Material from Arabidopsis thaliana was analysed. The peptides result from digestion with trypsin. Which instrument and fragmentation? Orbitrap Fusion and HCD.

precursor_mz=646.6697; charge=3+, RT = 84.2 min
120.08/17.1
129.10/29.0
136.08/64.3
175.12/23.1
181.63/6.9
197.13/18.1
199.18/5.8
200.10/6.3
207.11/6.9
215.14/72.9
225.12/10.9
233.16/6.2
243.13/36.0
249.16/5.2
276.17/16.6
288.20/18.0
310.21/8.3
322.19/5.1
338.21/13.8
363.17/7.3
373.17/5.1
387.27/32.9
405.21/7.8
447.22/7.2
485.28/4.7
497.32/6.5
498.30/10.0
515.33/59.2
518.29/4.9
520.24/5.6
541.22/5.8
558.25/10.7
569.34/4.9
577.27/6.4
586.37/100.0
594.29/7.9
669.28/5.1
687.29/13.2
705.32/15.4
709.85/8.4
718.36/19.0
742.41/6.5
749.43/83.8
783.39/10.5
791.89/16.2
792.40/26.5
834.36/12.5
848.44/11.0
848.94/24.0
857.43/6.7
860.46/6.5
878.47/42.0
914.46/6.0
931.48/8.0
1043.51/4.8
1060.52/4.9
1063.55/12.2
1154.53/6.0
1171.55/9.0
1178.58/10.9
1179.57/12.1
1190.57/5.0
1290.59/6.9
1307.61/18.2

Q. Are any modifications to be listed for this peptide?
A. Negative.

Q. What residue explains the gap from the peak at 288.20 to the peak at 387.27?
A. Gap: 99.07 | Match: valine (V) | Residue mass: 99.07

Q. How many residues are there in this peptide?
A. The peptide is 16 residues long.

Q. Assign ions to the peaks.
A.
586.37,y5
749.43,y6
215.14,a2
136.08,immonium Y
515.33,y4
878.47,y7
243.13,b2
387.27,y3
792.40,y13^2 13C
175.12,y1
718.36,y12^2
1307.61,y11
288.20,y2
120.08,immonium F
276.17,internal-FK
791.89,y13^2
338.21,b3-H2O
1063.55,y9
1179.57,y10 13C
848.44,y14^2
225.12,b2-H2O
1178.58,y10
783.39,y13-NH3^2
498.30,y4-NH3
1171.55,b10-H2O
709.85,y12-NH3^2
405.21,internal-FKE
363.17,internal-YAQ
1290.59,y11-NH3
857.43,b7-H2O
860.46,y7-H2O
497.32,y4-H2O
742.41,b6-H2O
200.10,internal-AQ
914.46,b8-H2O
520.24,internal-FKED
373.17,internal-KED
569.34,y5-NH3
518.29,internal-IFKE
1060.52,b9
485.28,b4-H2O

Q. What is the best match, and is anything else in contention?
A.
1. ELIFKEDGQEYAQVLR 99%

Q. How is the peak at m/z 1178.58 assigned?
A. The ion y10 gives the peak at m/z 1178.58; it corresponds to the last 10 residues (DGQEYAQVLR), charge 1+.